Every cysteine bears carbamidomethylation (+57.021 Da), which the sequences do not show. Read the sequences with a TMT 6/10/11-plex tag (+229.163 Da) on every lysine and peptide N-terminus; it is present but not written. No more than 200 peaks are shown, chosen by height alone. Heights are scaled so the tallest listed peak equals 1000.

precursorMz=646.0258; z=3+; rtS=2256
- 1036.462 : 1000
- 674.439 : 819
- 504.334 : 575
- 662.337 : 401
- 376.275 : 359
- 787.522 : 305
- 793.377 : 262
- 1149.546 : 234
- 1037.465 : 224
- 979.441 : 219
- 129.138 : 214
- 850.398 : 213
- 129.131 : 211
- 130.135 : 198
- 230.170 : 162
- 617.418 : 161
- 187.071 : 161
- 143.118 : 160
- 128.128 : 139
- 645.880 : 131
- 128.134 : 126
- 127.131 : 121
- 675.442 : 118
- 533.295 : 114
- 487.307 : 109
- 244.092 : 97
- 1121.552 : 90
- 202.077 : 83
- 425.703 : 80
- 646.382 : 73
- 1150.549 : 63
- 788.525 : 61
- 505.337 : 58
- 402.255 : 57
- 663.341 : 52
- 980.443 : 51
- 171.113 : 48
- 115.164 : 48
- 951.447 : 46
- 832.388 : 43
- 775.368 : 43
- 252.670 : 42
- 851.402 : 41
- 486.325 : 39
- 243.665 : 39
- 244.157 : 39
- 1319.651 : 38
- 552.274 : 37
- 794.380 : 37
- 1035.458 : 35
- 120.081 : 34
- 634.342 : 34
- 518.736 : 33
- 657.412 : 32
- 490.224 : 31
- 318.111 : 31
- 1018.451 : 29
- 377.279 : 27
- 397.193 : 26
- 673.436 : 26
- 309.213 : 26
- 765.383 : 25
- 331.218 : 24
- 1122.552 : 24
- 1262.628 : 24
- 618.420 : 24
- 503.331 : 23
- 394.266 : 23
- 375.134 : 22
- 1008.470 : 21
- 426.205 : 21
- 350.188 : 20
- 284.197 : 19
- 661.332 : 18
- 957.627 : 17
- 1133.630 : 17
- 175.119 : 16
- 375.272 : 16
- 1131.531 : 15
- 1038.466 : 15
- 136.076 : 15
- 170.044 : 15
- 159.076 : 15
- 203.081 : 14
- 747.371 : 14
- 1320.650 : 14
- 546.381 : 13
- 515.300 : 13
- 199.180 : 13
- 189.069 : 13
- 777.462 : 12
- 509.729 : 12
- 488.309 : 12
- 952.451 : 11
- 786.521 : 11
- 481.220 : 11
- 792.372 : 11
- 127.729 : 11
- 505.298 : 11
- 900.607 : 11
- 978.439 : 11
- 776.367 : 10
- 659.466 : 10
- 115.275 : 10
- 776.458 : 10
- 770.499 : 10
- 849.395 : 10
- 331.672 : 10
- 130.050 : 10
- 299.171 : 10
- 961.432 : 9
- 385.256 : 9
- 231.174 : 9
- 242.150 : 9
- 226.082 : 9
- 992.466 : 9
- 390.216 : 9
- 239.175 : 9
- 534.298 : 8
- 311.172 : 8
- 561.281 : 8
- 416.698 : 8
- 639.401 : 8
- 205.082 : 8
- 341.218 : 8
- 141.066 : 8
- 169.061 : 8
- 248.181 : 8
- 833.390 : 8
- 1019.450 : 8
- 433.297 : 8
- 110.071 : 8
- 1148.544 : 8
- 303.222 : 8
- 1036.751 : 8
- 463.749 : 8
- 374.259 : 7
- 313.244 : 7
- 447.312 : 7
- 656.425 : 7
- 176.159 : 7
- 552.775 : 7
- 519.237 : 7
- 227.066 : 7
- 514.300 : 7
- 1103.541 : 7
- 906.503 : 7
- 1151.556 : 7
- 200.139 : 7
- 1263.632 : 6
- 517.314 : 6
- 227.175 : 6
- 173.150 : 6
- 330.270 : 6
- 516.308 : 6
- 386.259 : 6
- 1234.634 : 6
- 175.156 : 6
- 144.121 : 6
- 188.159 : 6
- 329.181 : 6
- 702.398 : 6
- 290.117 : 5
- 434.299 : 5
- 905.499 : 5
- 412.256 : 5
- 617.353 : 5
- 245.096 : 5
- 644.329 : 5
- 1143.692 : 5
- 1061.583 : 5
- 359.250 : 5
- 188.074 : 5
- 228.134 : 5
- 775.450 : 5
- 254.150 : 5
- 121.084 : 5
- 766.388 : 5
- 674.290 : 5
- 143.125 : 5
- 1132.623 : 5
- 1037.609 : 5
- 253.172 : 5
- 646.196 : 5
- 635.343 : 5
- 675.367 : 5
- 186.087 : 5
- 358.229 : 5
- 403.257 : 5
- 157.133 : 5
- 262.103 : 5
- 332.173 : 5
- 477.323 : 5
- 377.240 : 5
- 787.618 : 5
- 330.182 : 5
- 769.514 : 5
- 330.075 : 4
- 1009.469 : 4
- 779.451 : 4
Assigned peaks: reporter ion 127.131, reporter ion 128.128, reporter ion 128.134, reporter ion 129.131, reporter ion 129.138, reporter ion 130.135, internal GI-CO 143.118, internal GI-CO iso1 144.121, internal GE-CO 159.076, internal GE-H2O 169.061, internal GI 171.113, internal GE 187.071, internal GE iso1 188.074, internal MG 189.069, internal II-CO 199.180, internal GEG-H2O 226.082, internal II 227.175, whole tag 230.170, whole tag iso1 231.174, internal IQ 242.150, internal GEG 244.092, y2-NH3++ 244.157, internal GEG iso1 245.096, y2++ 252.670, y2++ iso1 253.172, internal GII 284.197, internal GIQ 299.171, a1 303.222, y3++ 309.213, internal EMG 318.111, b1 331.218, internal GIIG 341.218, y1-NH3 359.250, a2 374.259, internal MGEG 375.134, y1 376.275, y1 iso1 377.279, y5++ 394.266, b2 402.255, b2 iso1 403.257, internal IGIQ 412.256, y2-H2O 486.325, y2-NH3 487.307, y2-NH3 iso1 488.309, y2 504.334, a3 505.298, y2 iso1 505.337, b3 533.295, b3 iso1 534.298, y3 617.418, y3 iso1 618.420, a4 634.342, a4 iso1 635.343, b4-H2O 644.329, y4-H2O 656.425, y4-NH3 657.412, b4 662.337, b4 iso1 663.341, y4 674.439, y4 iso1 675.442, y11++ 702.398, a5 765.383, a5 iso1 766.388, y5-NH3 770.499, b5-H2O 775.368, b5-H2O iso1 776.367, y5 787.522, y5 iso1 788.525, b5 793.377, b5 iso1 794.380, b6-H2O 832.388, b6-H2O iso1 833.390, b6 850.398, b6 iso1 851.402, y6 900.607, a7 951.447, a7 iso1 952.451, y7 957.627, b7-H2O 961.432, b7 979.441, b7 iso1 980.443, a8 1008.470, a8 iso1 1009.469, b8-H2O 1018.451, b8-H2O iso1 1019.450, b8 1036.462, b8 iso1 1037.465, b8 iso2 1038.466, a9 1121.552, a9 iso1 1122.552, b9-H2O 1131.531, y9 1143.692, b9 1149.546, b9 iso1 1150.549, b9 iso2 1151.556, a10 1234.634, b10 1262.628, b10 iso1 1263.632, b11 1319.651, b11 iso1 1320.650
Candidate peptides:
1. TAMEMGEGIIGIQK | 65%
2. TAMEMGEGLIGIQK | 35%
Mass alone cannot separate the I and L versions.
Precursor neutral mass: 1935.056 Da

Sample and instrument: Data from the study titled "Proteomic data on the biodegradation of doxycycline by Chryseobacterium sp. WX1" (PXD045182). Sample source (organism): Chryseobacterium sp. P567. Sample conditions: strain: WX1; material: cells; time: 24 h; medium: doxycycline degradation medium. Proteins were cut into peptides with trypsin. Instrument used: Orbitrap Exploris 480. Fragmentation used: HCD.